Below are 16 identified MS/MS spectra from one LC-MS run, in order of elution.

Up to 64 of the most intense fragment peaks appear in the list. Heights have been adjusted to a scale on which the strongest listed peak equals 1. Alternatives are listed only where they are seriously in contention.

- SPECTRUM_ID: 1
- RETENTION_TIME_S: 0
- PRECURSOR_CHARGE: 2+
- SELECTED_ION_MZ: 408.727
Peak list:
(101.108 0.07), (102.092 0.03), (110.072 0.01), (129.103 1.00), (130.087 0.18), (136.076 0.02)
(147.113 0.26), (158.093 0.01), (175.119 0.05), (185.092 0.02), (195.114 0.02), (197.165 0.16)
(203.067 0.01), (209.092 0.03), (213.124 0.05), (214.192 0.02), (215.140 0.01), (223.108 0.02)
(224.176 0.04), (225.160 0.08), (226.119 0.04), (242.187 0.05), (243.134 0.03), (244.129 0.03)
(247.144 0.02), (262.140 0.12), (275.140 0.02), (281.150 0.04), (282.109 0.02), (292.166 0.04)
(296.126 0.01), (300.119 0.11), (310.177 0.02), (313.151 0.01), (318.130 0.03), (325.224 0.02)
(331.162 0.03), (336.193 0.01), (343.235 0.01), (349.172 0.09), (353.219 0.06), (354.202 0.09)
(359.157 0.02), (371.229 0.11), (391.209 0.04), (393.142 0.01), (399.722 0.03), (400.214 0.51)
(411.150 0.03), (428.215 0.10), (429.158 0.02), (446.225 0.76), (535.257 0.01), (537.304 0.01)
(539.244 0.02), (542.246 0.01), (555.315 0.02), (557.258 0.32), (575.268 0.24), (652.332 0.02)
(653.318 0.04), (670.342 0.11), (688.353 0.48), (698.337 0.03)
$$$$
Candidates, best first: {"KLEPSDK": "very high"}
Peak identities: 101.108: a1; 129.103: y1-H2O; 130.087: y1-NH3; 147.113: y1; 185.092: int PS; 203.067: int SD; 214.192: a2; 215.140: int LE-CO; 224.176: b2-H2O; 225.160: b2-NH3; 242.187: b2; 243.134: int LE; 244.129: y2-H2O; 262.140: y2; 282.109: int PSD-H2O; 300.119: int PSD; 331.162: y3-H2O; 343.235: a3; 349.172: y3; 353.219: b3-H2O; 354.202: b3-NH3; 371.229: b3; 399.722: parent-H2O++; 400.214: parent-NH3++; 428.215: y4-H2O; 446.225: y4; 537.304: b5-H2O; 555.315: b5; 557.258: y5-H2O; 575.268: y5; 652.332: b6-H2O; 653.318: b6-NH3; 670.342: b6; 688.353: y6

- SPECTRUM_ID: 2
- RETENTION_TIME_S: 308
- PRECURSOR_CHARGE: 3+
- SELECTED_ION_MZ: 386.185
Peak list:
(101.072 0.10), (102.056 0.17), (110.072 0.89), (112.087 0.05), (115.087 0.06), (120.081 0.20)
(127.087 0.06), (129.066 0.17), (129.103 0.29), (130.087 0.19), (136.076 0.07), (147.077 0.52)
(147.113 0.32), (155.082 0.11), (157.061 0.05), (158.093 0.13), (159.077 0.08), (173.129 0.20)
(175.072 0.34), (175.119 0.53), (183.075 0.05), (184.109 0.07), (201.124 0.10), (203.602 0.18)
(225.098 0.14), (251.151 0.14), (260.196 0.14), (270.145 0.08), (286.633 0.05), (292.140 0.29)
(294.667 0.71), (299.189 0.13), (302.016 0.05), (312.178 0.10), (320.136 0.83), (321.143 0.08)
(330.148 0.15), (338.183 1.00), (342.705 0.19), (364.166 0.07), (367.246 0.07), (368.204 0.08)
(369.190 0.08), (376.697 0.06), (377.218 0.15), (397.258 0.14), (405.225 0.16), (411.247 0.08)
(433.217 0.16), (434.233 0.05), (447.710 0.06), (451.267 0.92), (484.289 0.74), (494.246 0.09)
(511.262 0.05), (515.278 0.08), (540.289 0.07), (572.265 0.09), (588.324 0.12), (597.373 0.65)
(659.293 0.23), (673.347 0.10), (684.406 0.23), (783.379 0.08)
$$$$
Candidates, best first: {"TGSQDQEVHR": "high"}
Peak identities: 101.072: imm(Q); 102.056: imm(E); 110.072: imm(H); 112.087: imm(R-NH3); 158.093: y1-NH3; 159.077: b2; 175.119: y1; 312.178: y2; 411.247: y3; 447.710: y7-NH3++; 540.289: y4; 783.379: y6

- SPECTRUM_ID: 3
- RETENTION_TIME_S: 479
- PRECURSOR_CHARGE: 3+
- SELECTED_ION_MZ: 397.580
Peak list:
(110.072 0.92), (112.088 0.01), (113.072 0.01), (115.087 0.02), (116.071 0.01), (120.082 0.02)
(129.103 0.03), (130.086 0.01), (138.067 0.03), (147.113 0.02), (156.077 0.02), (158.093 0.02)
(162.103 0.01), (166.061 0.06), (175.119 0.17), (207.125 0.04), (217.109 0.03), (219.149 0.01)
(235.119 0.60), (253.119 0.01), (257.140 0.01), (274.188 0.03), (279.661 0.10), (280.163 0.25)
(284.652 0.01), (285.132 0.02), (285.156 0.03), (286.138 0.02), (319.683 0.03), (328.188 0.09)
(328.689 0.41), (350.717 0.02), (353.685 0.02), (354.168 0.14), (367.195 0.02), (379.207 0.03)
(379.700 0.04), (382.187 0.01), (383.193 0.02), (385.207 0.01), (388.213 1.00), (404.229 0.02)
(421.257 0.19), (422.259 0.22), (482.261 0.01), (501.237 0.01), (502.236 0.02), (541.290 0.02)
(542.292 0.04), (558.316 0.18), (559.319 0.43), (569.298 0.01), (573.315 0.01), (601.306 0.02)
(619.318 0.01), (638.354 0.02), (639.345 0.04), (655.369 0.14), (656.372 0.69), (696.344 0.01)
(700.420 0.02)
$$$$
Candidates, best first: {"KKPHPIETLK": "high"}
Peak identities: 110.072: imm(H); 129.103: b2++; 130.086: y1-NH3; 147.113: y1; 350.717: y6++; 700.420: y6

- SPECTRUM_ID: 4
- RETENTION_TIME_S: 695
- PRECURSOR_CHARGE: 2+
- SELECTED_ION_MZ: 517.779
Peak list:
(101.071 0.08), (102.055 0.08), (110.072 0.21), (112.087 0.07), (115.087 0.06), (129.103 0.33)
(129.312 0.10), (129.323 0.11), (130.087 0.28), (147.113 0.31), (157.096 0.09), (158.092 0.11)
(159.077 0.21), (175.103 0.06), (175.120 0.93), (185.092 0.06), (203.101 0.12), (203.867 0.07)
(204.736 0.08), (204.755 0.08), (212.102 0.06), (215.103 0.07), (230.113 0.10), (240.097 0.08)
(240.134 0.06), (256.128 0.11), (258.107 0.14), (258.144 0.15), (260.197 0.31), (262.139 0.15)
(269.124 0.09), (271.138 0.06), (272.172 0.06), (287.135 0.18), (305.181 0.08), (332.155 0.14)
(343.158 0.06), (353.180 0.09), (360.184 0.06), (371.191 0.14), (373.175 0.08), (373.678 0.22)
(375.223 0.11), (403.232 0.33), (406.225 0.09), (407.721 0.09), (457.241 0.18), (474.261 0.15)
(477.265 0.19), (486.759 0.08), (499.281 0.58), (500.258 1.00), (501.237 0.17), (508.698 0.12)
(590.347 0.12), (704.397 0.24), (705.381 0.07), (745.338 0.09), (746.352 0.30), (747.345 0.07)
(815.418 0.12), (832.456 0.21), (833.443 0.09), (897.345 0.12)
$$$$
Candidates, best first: {"TTQNIATGTK": "very high"}
Peak identities: 101.071: imm(Q); 129.103: y1-H2O; 130.087: y1-NH3; 147.113: y1; 185.092: b2-H2O; 203.101: b2; 305.181: y3; 406.225: y4; 407.721: y8-H2O++; 477.265: y5; 590.347: y6; 704.397: y7; 815.418: y8-NH3; 832.456: y8

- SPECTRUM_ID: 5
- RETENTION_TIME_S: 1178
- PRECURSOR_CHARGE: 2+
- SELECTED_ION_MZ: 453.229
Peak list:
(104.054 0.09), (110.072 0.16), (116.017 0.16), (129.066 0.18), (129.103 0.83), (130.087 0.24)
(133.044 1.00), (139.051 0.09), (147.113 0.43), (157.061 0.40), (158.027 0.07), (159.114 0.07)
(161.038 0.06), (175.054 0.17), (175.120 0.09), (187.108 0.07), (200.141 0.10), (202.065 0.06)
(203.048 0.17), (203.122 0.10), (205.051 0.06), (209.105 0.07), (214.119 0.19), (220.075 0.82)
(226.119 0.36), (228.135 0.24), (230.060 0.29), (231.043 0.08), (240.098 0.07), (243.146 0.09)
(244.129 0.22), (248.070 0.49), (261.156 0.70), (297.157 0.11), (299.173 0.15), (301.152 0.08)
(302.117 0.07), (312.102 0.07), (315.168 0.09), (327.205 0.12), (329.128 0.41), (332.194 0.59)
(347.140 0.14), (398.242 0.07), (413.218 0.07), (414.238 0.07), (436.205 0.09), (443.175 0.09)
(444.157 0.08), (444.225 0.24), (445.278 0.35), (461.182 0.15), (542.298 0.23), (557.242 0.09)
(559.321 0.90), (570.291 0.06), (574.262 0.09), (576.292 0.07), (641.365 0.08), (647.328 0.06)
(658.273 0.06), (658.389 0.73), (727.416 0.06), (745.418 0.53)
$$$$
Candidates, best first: {"C[+57.0215]SVNLANK": "very high"}
Peak identities: 129.103: y1-H2O; 130.087: y1-NH3; 133.044: a1; 147.113: y1; 159.114: int SV-CO; 187.108: int SV; 200.141: int NL-CO; 214.119: int VN; 220.075: a2; 228.135: int NL; 230.060: b2-H2O; 243.146: y2-H2O; 244.129: y2-NH3; 248.070: b2; 261.156: y2; 299.173: int NLA; 301.152: int SVN; 315.168: y3-NH3; 327.205: int VNL; 329.128: b3-H2O; 332.194: y3; 347.140: b3; 398.242: int VNLA; 413.218: int NLAN; 414.238: int SVNL; 443.175: b4-H2O; 444.157: b4-NH3; 444.225: parent-H2O++; 445.278: y4; 461.182: b4; 542.298: y5-NH3; 557.242: b5-NH3; 559.321: y5; 574.262: b5; 641.365: y6-NH3; 658.389: y6; 727.416: y7-H2O; 745.418: y7

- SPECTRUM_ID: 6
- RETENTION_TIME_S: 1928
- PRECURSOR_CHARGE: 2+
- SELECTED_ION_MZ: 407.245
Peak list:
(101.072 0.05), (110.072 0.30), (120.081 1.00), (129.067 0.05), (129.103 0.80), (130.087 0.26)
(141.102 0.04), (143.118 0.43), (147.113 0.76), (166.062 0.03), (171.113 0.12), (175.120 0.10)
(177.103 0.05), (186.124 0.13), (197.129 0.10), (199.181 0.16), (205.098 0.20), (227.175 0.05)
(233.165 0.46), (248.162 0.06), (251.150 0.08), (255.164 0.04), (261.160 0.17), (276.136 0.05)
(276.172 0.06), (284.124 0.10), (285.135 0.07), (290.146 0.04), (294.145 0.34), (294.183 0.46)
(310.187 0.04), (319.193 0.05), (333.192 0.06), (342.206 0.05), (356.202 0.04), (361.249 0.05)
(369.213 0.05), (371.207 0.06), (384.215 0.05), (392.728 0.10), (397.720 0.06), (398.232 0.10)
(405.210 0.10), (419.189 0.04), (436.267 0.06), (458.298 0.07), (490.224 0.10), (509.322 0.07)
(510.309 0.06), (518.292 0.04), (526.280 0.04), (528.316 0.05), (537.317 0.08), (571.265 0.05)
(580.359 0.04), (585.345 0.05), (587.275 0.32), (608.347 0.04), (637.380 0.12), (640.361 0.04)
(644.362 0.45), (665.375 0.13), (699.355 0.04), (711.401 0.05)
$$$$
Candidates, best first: {"QLNPTLK": "high"}
Peak identities: 101.072: a1; 129.103: y1-H2O; 130.087: y1-NH3; 147.113: y1; 361.249: y3; 398.232: parent-H2O++; 458.298: y4

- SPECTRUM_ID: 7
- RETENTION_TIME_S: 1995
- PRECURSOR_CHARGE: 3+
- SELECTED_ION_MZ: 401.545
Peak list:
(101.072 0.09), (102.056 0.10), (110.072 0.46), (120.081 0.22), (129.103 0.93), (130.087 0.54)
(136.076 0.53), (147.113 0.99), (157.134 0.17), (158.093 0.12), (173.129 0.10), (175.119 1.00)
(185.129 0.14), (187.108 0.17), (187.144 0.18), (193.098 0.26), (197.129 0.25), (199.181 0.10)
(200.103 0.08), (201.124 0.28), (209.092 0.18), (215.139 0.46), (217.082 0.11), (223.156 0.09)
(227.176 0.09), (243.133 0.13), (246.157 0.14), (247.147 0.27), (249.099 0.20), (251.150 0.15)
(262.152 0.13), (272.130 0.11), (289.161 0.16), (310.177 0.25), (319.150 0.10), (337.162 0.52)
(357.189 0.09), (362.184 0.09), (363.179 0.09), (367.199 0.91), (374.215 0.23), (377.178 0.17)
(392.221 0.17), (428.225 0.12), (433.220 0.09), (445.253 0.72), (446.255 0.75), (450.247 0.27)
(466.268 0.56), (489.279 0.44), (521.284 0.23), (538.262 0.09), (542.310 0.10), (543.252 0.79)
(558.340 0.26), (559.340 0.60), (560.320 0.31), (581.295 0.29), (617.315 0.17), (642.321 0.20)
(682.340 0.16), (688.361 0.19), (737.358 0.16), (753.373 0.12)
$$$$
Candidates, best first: {"AQHLATDVGYK": "very high"}
Peak identities: 101.072: imm(Q); 110.072: imm(H); 129.103: y1-H2O; 130.087: y1-NH3; 136.076: imm(Y); 147.113: y1; 200.103: b2; 310.177: y2; 319.150: b3-H2O; 337.162: b3; 367.199: y3; 433.220: b4-NH3; 450.247: b4; 466.268: y4; 521.284: b5; 581.295: y5; 682.340: y6; 737.358: b7; 753.373: y7

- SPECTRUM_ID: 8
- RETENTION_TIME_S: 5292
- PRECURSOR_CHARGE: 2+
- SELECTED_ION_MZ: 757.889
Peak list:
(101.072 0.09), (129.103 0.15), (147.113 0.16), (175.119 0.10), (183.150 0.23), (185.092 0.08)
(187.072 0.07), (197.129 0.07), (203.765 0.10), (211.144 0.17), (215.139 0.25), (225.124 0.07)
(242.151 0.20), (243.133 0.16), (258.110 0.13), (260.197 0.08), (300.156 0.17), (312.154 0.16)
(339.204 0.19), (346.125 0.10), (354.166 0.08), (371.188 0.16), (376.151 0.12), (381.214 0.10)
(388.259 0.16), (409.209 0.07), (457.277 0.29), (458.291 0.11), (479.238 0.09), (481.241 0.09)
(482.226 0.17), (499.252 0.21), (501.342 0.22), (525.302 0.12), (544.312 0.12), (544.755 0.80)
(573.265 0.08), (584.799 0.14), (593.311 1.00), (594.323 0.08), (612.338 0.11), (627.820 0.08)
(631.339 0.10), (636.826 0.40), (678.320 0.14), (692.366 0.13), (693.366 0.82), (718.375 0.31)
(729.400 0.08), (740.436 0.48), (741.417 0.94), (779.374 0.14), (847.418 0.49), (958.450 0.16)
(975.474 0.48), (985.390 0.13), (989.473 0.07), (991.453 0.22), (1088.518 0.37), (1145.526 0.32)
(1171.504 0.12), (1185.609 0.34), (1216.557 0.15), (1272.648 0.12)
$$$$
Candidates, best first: {"ELSPLQESSSPGGVK": "very high"}
Peak identities: 101.072: imm(Q); 129.103: y1-H2O; 147.113: y1; 183.150: int PL-CO; 185.092: int SP; 211.144: int PL; 215.139: a2; 225.124: b2-H2O; 242.151: int LQ; 243.133: b2; 258.110: int QE; 312.154: b3-H2O; 339.204: int PLQ; 409.209: b4-H2O; 457.277: y5; 479.238: y10-H2O++; 544.312: y6; 584.799: y12-NH3++; 593.311: y12++; 627.820: y13-H2O++; 631.339: y7; 636.826: y13++; 693.366: y14++; 718.375: y8; 847.418: y9; 958.450: y10-NH3; 975.474: y10; 1185.609: y12; 1272.648: y13

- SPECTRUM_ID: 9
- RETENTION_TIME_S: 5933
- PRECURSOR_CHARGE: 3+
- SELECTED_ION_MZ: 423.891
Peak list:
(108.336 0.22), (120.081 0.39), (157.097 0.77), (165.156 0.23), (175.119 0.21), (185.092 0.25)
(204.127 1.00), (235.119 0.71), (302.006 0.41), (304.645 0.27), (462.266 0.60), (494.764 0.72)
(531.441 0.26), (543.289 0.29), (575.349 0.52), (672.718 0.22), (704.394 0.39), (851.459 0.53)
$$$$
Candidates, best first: {"SPPHFELSSLR": "very high"}
Peak identities: 120.081: imm(F); 157.097: a2; 175.119: y1; 185.092: b2; 235.119: int PH; 462.266: y4; 494.764: y8++; 543.289: y9++; 575.349: y5; 704.394: y6; 851.459: y7

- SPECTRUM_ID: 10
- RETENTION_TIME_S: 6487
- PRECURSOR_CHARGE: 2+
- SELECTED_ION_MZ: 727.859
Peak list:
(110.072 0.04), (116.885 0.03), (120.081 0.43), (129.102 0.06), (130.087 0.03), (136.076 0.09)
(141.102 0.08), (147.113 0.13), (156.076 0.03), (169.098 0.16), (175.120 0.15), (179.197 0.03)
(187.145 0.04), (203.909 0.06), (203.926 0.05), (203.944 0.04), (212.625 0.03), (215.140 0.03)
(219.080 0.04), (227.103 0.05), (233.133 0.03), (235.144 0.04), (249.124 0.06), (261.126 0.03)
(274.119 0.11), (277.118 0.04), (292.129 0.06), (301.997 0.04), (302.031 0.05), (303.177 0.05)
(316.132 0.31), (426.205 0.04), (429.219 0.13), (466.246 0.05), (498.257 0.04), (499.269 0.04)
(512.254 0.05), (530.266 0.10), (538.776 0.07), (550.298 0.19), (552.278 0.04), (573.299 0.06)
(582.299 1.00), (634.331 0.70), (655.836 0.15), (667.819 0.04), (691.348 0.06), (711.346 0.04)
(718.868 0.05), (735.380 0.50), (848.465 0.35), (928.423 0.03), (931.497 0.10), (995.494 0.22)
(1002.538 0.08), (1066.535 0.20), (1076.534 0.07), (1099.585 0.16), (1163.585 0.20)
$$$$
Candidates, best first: {"GSFPAM[+15.9949]ITPAYQR": "very high"}
Peak identities: 120.081: imm(F); 136.076: imm(Y); 141.102: int PA-CO; 169.098: int PA; 175.120: y1; 187.145: int IT-CO; 215.140: int IT; 219.080: int AM[+15.9949]; 233.133: int M[+15.9949]I-CO; 261.126: int M[+15.9949]I; 274.119: b3-H2O; 292.129: b3; 303.177: y2; 316.132: int PAM[+15.9949]; 429.219: int PAM[+15.9949]I; 466.246: y3; 498.257: y8++; 530.266: int PAM[+15.9949]IT; 550.298: y10-CH4SO++; 573.299: y10-H2O++; 582.299: y10++; 634.331: y5; 655.836: y11++; 735.380: y6; 848.465: y7; 931.497: y8-CH4SO; 995.494: y8; 1002.538: y9-CH4SO; 1066.535: y9; 1099.585: y10-CH4SO; 1163.585: y10

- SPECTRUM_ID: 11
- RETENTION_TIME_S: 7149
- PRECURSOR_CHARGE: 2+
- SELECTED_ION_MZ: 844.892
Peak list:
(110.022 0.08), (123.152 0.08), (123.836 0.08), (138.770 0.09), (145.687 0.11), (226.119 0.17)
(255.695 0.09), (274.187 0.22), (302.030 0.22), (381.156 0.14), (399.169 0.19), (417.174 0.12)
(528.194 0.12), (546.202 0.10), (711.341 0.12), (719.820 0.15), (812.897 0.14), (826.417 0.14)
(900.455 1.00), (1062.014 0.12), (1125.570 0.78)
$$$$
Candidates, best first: {"EWTM[+15.9949]PQPGPPYDVR": "high"}
Peak identities: 226.119: int PQ; 274.187: y2; 399.169: b3-H2O; 417.174: b3; 546.202: b4-H2O; 812.897: parent-CH4SO++; 900.455: y8; 1125.570: y10

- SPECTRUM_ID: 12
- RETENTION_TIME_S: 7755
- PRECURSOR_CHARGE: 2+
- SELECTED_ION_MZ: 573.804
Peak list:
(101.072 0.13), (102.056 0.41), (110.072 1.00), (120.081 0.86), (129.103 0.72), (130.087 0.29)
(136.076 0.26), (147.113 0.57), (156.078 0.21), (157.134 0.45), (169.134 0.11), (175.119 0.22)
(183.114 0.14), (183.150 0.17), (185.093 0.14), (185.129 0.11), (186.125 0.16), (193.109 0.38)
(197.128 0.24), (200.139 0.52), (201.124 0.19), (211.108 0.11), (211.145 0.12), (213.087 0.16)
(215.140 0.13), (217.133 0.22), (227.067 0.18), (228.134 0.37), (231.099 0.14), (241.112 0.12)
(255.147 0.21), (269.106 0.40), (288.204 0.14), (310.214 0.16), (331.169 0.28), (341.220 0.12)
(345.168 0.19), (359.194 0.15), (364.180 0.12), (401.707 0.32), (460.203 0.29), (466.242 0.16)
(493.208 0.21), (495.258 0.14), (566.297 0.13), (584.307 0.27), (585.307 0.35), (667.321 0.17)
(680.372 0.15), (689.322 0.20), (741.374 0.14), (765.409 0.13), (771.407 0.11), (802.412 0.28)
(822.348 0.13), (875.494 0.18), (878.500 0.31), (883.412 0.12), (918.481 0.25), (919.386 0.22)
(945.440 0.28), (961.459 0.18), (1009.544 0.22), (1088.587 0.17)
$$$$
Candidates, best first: {"HMLADVFSVK": "very high"}
Peak identities: 110.072: imm(H); 120.081: imm(F); 129.103: y1-H2O; 130.087: y1-NH3; 147.113: y1; 241.112: a2; 269.106: b2; 364.180: b3-H2O; 667.321: b6; 765.409: y7; 878.500: y8; 883.412: b8-H2O; 1009.544: y9

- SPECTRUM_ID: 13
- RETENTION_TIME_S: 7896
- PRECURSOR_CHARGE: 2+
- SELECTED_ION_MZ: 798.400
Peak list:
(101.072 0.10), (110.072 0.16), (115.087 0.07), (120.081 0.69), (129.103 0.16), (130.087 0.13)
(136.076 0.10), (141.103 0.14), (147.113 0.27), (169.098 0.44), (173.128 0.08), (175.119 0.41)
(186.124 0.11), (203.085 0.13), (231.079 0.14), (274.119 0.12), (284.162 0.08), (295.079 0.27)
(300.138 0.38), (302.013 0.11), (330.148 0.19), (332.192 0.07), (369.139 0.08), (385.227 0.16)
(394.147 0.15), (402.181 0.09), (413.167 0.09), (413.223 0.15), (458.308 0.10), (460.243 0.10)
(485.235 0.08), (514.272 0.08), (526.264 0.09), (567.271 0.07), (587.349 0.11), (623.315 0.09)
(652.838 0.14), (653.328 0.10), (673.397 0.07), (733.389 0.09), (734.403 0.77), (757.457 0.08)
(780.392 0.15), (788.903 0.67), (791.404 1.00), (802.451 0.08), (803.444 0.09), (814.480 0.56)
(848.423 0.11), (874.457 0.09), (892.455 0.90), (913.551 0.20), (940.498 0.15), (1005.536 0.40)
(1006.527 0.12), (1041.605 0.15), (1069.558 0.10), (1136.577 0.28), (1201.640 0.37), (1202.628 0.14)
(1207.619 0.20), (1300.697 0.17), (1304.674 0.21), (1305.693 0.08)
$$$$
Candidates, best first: {"GSFPAMITPAYQNAK": "very high"}
Peak identities: 101.072: imm(Q); 120.081: imm(F); 129.103: y1-H2O; 130.087: y1-NH3; 136.076: imm(Y); 147.113: y1; 274.119: b3-H2O; 300.138: int PAM; 332.192: y3; 413.223: int PAMI; 514.272: int PAMIT; 623.315: y5; 652.838: y12++; 791.404: y7; 892.455: y8; 1005.536: y9; 1136.577: y10; 1207.619: y11; 1304.674: y12

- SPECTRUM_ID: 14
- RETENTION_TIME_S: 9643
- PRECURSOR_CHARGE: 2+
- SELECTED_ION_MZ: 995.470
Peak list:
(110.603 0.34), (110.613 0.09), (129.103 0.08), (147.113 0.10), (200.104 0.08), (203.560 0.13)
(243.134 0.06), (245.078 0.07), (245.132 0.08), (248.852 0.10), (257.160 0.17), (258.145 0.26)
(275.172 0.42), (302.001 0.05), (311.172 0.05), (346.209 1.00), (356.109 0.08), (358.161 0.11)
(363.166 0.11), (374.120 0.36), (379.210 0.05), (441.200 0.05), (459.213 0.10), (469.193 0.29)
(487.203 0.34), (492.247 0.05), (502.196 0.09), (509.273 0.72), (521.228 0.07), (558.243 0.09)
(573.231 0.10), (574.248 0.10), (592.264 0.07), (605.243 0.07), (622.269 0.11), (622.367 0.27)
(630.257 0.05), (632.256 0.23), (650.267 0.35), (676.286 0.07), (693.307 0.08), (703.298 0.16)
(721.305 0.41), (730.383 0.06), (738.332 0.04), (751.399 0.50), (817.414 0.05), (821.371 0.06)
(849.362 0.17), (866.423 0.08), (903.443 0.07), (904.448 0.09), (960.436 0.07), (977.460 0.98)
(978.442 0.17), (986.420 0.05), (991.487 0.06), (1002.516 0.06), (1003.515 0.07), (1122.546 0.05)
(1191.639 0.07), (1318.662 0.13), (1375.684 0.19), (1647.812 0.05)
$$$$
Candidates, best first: {"KTNDDWWQVKPDENSK": "high"}
Peak identities: 129.103: y1-H2O; 147.113: y1; 459.213: b4; 574.248: b5; 592.264: y5; 817.414: y7
Further peaks fit a co-eluting peptide: MLVSGQGPVMENAQGLGFR (2+, m/z 996.00): 245.132: b2; 379.210: y3; 1122.546: y10; 1318.662: y12; 1375.684: y13

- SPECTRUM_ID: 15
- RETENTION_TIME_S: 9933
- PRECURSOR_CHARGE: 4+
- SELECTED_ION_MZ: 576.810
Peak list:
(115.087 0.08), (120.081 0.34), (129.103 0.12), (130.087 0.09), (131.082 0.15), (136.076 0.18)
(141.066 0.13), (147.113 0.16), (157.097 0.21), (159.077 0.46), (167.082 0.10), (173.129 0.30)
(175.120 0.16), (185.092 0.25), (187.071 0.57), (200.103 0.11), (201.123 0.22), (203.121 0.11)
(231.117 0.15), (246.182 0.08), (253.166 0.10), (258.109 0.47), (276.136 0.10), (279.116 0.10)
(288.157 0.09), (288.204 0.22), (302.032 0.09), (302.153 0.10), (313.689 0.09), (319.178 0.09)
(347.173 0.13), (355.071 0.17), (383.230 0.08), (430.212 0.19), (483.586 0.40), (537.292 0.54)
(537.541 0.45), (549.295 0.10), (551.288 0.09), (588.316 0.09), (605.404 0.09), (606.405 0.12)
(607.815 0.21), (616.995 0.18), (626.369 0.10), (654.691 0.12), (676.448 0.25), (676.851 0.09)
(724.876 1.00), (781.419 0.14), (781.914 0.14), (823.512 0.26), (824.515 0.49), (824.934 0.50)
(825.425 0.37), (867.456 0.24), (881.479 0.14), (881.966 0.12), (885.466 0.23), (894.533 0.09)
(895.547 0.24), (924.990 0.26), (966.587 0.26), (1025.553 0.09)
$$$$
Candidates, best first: {"ASPSLSLSLPHLSWSDRPTPR": "very high"}
Peak identities: 131.082: a2; 141.066: b2-H2O; 159.077: b2; 175.120: y1; 288.157: int SLS; 313.689: y5++; 483.586: y12+++; 537.292: y19++++; 537.541: y19++++ isotope; 607.815: y10++; 616.995: y16+++; 626.369: y5; 654.691: y17+++; 724.876: y12++; 781.419: y13++; 781.914: y13++ isotope; 824.934: y14++; 881.479: y15++; 924.990: y16++

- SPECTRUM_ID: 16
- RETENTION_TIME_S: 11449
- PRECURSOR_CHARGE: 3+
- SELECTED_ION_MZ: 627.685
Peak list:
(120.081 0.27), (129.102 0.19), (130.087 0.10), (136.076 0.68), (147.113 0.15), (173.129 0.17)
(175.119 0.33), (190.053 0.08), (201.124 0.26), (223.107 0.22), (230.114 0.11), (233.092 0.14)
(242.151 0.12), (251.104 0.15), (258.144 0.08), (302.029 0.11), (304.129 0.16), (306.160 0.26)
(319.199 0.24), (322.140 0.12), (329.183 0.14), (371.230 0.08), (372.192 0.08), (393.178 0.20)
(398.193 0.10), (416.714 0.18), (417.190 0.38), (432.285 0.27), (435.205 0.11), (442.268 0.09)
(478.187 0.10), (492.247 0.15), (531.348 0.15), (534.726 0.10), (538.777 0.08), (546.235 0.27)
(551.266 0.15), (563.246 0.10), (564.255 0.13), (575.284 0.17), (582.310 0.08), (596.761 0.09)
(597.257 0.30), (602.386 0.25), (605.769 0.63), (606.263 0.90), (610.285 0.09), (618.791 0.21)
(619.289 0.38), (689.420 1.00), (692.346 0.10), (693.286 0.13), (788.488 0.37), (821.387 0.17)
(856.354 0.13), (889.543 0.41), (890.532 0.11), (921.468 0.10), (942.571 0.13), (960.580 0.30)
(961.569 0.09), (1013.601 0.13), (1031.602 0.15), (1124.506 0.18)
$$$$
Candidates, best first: {"YSAAVLSSAAATVSAVIATK": "very high"}
Peak identities: 129.102: y1-H2O; 130.087: y1-NH3; 136.076: imm(Y); 147.113: y1; 173.129: int LS-CO; 201.124: int LS; 223.107: a2; 230.114: int SAA; 233.092: b2-H2O; 242.151: int AAV; 251.104: b2; 258.144: int VSA; 304.129: b3-H2O; 319.199: y3; 322.140: b3; 329.183: int SAAV; 371.230: int AVLS; 393.178: b4; 432.285: y4; 492.247: b5; 531.348: y5; 602.386: y6; 689.420: y7; 788.488: y8; 889.543: y9; 921.468: b10; 942.571: y10-H2O; 960.580: y10; 1013.601: y11-H2O; 1031.602: y11

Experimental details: The origin of the sample is Homo sapiens. Recorded for this sample: run type: pooled QC; method: Q Exactive HF-X, label-free data-dependent acquisition, unfractionated. Digestion was done with trypsin. Fragmentation by HCD.